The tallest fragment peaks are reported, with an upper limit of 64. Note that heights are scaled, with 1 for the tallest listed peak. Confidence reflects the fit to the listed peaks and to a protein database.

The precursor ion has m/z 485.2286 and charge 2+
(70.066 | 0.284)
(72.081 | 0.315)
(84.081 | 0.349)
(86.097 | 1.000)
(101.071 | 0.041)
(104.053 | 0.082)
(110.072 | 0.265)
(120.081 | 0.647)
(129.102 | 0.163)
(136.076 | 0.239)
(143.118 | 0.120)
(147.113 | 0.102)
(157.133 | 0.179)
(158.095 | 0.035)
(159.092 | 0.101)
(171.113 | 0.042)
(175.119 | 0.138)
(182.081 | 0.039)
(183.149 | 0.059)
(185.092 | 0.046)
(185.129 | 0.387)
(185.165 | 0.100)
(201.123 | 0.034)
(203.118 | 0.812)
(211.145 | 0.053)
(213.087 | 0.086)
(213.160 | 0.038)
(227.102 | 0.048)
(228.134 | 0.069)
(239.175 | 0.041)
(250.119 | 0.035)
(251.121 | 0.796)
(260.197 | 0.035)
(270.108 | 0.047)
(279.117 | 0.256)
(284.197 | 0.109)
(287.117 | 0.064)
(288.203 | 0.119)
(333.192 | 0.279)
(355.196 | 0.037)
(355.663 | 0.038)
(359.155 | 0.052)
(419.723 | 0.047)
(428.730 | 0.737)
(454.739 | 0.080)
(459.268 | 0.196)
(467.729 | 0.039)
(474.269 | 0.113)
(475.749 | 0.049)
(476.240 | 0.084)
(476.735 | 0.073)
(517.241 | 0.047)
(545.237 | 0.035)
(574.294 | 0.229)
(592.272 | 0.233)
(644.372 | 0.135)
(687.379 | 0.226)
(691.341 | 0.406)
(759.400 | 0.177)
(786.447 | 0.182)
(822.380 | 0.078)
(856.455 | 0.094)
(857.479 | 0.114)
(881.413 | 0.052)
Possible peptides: {"FMVGSDWK": "99%"}
PTMs: none | Formula: C45H64N10O12S | Matched intensity: 35% | Cleavages seen: 5 of 7 | Protein match: 5'-nucleotidase domain-containing protein 3 (PSYICH_LOCUS4398, A0A9P0G7T1) | Protein positions: 293-300 | Protein's organism: Psylliodes chrysocephalus | Order not fixed by the main ion series: G4-D6
Annotation: 147.113 [y1]; 333.192 [y2]; 592.272 [y5]; 691.341 [y6]; 822.380 [y7]; 279.117 [b2]; 129.102 [y1-H2O]; 517.241 [y4-H2O]; 251.121 [a2]; 359.155 [internal VGSD]; 72.081 [imm. V]; 84.081 [imm. K-NH3]; 104.053 [imm. M]; 120.081 [imm. F]; 159.092 [imm. W]
Further peaks fit a co-eluting peptide: IAVLDGINR/2 at m/z 485.79, with 175.119 [y1]; 185.129 [b2]; 284.197 [b3]; 459.268 [y4]; 574.294 [y5]; 687.379 [y6]; 786.447 [y7]; 857.479 [y8]

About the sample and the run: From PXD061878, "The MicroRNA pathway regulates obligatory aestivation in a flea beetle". The biological source of the sample is Psylliodes chrysocephalus. The proteins underwent trypsin digestion. Which instrument and fragmentation? Q Exactive and HCD.